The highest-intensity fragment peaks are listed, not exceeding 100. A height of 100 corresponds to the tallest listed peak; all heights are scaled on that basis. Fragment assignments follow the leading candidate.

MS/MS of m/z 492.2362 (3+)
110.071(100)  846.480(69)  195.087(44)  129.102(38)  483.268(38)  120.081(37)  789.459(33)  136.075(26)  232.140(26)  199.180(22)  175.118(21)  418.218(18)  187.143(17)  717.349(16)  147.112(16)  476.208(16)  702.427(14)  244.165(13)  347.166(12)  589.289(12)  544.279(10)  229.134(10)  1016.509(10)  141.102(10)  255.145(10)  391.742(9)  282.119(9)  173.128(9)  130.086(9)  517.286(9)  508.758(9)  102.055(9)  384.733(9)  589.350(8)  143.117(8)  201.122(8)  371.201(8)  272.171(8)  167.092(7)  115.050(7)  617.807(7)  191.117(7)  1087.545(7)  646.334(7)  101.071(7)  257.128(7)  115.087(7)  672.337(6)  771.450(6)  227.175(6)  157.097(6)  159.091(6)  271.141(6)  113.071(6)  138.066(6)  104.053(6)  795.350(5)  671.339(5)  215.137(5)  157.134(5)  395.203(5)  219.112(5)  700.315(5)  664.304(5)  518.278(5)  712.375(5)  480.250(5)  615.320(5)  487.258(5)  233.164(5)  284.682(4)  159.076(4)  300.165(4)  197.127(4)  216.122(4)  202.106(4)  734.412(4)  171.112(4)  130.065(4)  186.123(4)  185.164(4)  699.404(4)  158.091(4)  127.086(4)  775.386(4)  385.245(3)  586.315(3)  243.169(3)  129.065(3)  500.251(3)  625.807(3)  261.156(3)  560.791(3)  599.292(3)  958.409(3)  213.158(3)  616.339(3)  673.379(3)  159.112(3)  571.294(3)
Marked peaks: y_1 +R at 175.118, y_2 +G at 232.140, y_3 +W at 418.218, y_4 +V at 517.286, y_5 +E at 646.334, b_2 +GK(+114.04) at 300.165, b_8 at 958.409, y_1-17 at 158.091, a_2 at 272.171, imm E at 102.055, imm W at 159.091
Candidate: GK(+114.04)DLGDEEVWGR
Estimated probability: 90%
Other candidates: none found
Elemental formula: C62H95N19O23
Precursor mass error: +1.3 ppm
Cleavages seen: 6 of 11
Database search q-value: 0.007

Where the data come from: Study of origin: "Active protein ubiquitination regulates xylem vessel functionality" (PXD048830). The sample derives from Arabidopsis thaliana. Experimental condition: material: seedling; treatment: dexamethasone (DEX); dose: 10 uM; time: 6 h; medium: Murashige and Skoog medium; extract: ubiquitin remnant (K-ε-GG) peptide immunoprecipitation. The digest was prepared with trypsin. Setup: Q Exactive Plus, HCD.